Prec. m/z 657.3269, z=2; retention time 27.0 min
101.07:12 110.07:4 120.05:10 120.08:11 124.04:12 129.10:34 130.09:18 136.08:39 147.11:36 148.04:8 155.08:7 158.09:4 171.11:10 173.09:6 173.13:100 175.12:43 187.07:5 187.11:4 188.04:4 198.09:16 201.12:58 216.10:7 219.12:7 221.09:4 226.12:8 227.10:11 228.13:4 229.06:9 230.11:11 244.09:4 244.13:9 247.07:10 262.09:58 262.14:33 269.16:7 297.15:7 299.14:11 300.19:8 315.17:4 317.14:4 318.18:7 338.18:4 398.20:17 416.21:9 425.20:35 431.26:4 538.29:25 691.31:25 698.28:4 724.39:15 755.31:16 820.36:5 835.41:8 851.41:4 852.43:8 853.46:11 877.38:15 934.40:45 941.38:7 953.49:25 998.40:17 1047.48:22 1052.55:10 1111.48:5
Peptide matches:
1. GGM(ox)VTQSVLYDK | 99%
Modifications: oxidation on M3
Elemental formula: C56H92N14O20S
Mass error: +4.5 ppm
Matched intensity: 43%
Bonds covered: 7 of 11
Species: Phaeodactylum tricornutum
Neutral mass: 1312.639 Da
Peptide ends: one end was not made by the enzyme
Residues the ladder does not order: G1-M3, T5-Q6, S7-V8
Explained peaks: {"101.07": "immonium Q", "129.10": "y1-H2O", "130.09": "y1-NH3", "136.08": "immonium Y", "147.11": "y1", "198.09": "b3-CH4SO", "244.13": "y2-H2O", "262.09": "b3", "262.14": "y2", "297.15": "b4-CH4SO", "299.14": "internal-TQS-H2O", "300.19": "internal-SVL", "315.17": "internal-QSV", "317.14": "internal-TQS", "398.20": "b5-CH4SO", "416.21": "internal-VTQS", "425.20": "y3", "538.29": "y4", "724.39": "y6", "835.41": "y7-NH3", "953.49": "y8", "1052.55": "y9"}

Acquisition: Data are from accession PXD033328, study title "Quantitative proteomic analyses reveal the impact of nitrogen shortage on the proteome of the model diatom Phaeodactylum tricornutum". The origin of the sample is Phaeodactylum tricornutum. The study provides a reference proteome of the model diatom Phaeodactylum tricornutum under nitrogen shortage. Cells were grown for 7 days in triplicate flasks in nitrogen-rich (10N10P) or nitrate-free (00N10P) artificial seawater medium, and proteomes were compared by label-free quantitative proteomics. Recorded for this sample: strain: Pt1 CCMP2561; material: cells; time: 7 days. Protein cleavage by trypsin. Which instrument and fragmentation? Q Exactive HF and HCD.